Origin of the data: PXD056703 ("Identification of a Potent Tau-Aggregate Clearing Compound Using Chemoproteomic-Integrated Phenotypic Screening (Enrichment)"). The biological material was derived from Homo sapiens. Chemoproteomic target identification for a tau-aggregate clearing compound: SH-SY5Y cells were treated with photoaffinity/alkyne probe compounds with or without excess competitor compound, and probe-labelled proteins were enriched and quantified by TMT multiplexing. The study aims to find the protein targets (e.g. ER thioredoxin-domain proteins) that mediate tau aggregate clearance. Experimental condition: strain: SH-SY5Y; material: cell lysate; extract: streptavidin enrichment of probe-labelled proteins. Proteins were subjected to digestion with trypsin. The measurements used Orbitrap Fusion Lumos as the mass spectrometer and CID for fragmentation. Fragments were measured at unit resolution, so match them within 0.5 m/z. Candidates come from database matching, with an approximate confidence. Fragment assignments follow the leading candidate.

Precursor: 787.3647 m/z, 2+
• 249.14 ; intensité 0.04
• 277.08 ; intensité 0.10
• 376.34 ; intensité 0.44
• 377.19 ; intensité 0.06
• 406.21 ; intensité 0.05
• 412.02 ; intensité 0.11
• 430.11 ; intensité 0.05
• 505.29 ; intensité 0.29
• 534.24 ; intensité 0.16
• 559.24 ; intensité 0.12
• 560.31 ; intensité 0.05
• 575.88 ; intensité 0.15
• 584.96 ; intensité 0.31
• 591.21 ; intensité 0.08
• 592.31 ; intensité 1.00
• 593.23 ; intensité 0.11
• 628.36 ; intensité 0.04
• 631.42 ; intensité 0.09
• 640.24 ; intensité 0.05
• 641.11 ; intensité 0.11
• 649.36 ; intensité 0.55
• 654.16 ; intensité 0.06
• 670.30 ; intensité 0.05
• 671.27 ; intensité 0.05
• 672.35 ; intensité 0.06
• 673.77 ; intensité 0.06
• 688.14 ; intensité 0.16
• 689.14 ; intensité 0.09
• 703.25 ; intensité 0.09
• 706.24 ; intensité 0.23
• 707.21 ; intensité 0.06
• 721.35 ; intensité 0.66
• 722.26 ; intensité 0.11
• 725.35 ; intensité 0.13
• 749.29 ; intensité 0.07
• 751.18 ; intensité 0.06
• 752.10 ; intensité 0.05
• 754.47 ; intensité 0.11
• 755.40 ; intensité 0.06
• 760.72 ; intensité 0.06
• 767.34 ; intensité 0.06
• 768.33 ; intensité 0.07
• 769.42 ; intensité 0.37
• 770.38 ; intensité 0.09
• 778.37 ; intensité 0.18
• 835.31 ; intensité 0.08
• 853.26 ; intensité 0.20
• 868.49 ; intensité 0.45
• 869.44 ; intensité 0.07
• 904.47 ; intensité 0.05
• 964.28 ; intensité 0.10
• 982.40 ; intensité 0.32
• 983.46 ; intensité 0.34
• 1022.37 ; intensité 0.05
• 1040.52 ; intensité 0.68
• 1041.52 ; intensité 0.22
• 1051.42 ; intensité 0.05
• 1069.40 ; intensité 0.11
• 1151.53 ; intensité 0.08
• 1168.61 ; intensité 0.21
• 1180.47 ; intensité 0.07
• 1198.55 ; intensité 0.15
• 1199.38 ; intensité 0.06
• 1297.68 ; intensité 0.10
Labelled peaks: y1 +K(tmt) (376.34) | y2 +E (505.29) | y3 +S (592.31) | y4 +E (721.35) | y5 +F (868.49) | y6 +D (983.46) | y7 +G (1040.52) | y8 +Q (1168.61) | y8++ (584.96) | y9 +E (1297.68) | y9++ (649.36) | b2 +FE (277.08) | b3 +E (406.21) | b4 +Q (534.24) | b5 +G (591.21) | b6 +D (706.24) | b7 +F (853.26) | b8 +E (982.40) | b9 +S (1069.40) | b10 +E (1198.55) | y8-NH3 (1151.53) | y8-H2O++ (575.88) | b7-H2O (835.31) | b8-H2O (964.28) | b9-H2O (1051.42) | b10-H2O (1180.47) | a2 (249.14) | parent-H2O++ (778.37) | y1 iso1 (377.19) | y3 iso1 (593.23) | b6 iso1 (707.21) | y4 iso1 (722.26) | y5 iso1 (869.44) | y7 iso1 (1041.52) | b10 iso1 (1199.38)
Putative peptide: FEEQGDFESEK(tmt) (confidence 0.99)
Molecular formula: C66[13C]4H101N14[15N]O26; Mass error: +0.1 ppm; Cleavages seen: 9 of 10; Protein's organism: Homo sapiens; Observed mass: 1572.715 Da; Residues the ladder does not order: F1-E2